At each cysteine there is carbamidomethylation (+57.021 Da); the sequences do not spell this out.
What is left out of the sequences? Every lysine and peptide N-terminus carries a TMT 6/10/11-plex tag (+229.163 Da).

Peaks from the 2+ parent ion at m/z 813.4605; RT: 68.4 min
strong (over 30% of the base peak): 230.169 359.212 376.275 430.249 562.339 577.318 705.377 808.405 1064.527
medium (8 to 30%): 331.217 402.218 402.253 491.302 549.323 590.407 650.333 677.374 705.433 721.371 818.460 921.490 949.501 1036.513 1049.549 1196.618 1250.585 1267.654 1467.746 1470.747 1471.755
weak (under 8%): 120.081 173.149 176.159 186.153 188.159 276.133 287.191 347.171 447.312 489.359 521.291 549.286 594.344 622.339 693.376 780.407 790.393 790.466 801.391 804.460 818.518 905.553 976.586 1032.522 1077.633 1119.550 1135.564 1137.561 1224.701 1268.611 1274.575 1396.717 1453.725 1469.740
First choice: GDFTASIDTLK [secure]
PTMs: only the fixed ones
Error: -0.8 ppm
Backbone bonds with an ion: 10 of 10
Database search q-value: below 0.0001
Marked peaks: {"y1": 376.275, "y2": 489.359, "y3": 590.407, "y4": 705.433, "y5": 818.518, "y6": 905.553, "y7": 976.586, "y8": 1077.633, "y9": 1224.701, "b1": 287.191, "b2": 402.218, "b3": 549.286, "b4": 650.333, "b5": 721.371, "b6": 808.405, "b7": 921.490, "b8": 1036.513, "b9": 1137.561, "b6-H2O": 790.393, "b9-H2O": 1119.550, "a3": 521.291, "a4": 622.339, "a5": 693.376, "a6": 780.407, "prec-H2O++": 804.460, "F immonium": 120.081, "cleaved tag": 230.169}

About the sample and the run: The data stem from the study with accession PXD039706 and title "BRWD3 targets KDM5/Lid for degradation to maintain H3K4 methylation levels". The sample originates from Drosophila melanogaster. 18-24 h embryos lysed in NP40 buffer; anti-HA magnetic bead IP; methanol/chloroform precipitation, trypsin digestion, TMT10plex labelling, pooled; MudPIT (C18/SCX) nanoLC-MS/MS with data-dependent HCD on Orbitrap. Sample conditions: material: embryos; time: 18-24 h after egg laying; extract: anti-HA immunoprecipitation; mixed conditions: BRWD3-HA IP and Oregon-R control IP, 3 replicates each. Cleaved with trypsin. The measurements used Orbitrap Fusion as the mass spectrometer and HCD for fragmentation.